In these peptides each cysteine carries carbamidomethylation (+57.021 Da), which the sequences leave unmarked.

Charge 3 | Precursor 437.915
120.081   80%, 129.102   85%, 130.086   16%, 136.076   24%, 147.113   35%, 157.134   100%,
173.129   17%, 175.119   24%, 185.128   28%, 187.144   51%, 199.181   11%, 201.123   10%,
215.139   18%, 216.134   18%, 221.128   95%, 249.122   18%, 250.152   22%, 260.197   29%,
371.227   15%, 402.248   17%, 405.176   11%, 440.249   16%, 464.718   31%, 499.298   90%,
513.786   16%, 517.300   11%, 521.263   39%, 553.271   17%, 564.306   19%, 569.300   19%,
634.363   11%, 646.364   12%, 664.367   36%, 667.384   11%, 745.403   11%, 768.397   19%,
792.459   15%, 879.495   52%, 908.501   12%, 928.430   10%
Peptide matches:
1. ALTFSKFQELK - high
PTMs: none
Matched intensity: 66%
Measured neutral mass: 1310.723 Da
Residues whose order the peaks leave open: A1-L2, Q8-E9
Peak identities:
immonium F 120.081
y1-H2O 129.102
y1-NH3 130.086
y1 147.113
a2 157.134
b2 185.128
internal LT-CO 187.144
internal LT 215.139
internal SK 216.134
internal TF-CO 221.128
internal TF 249.122
y2 260.197
y3-H2O 371.227
internal FQE 405.176
y7(2+) 440.249
y8(2+) 513.786
y4 517.300
y9(2+) 564.306
y5-H2O 646.364
y5 664.367
y6 792.459
y7 879.495

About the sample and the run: Recorded for this sample: run type: standard. Fragmented using HCD. Source: synthetic peptides.